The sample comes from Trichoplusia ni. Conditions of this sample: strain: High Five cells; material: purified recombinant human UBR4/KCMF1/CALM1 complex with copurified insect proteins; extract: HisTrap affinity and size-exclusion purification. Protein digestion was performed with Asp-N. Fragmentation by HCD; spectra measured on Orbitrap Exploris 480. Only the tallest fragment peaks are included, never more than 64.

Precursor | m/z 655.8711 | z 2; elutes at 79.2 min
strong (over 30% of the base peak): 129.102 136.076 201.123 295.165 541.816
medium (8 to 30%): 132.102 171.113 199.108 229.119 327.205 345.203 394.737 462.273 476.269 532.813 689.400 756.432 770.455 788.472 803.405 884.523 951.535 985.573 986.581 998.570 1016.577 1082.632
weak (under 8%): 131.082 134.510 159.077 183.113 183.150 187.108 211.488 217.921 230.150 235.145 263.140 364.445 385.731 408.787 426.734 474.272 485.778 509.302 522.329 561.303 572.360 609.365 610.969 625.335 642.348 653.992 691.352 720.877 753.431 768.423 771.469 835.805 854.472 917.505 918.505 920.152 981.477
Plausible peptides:
#1 DLPTKFSKVYL 99%
Mods: none; Formula: C63H99N13O17; Calculated monoisotopic mass: 1309.7282 Da; Error: -0.4 ppm; Bond coverage: 9 of 10; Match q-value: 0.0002; Precursor neutral mass: 1309.728 Da; Order not shown by the fragments: D1-L2
Peak labels: 132.102 y1, 295.165 y2, 522.329 y4, 609.365 y5, 756.432 y6, 884.523 y7, 985.573 y8, 1082.632 y9, 541.816 y9++, 229.119 b2, 917.505 b8, 1016.577 b9, 532.813 y9-H2O++, 998.570 b9-H2O, 201.123 a2, 171.113 internal PT-CO, 199.108 internal PT, 230.150 internal TK, 235.145 internal VY-CO, 263.140 internal VY, 327.205 internal PTK, 462.273 internal FSKV, 474.272 internal PTKF, 561.303 internal PTKFS, 689.400 internal PTKFSK, 136.076 immonium Y, 986.581 y8 iso1